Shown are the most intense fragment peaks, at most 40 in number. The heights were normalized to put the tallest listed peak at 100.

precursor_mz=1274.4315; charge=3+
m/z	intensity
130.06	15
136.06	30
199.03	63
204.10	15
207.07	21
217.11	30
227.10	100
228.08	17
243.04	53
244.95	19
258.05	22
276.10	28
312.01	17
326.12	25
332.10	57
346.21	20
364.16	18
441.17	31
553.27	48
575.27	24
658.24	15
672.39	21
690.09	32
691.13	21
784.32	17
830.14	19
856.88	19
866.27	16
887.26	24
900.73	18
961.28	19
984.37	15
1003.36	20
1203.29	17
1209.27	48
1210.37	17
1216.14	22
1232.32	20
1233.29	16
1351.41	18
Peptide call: none found

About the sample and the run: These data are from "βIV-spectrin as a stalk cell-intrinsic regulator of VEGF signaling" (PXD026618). Organism(s): Mus musculus. Experimental condition: material: endothelial cells; extract: phosphopeptide enrichment, TiO2. The instrument used was Orbitrap Fusion Lumos. Fragments were measured at unit resolution, so match them within 0.5 m/z.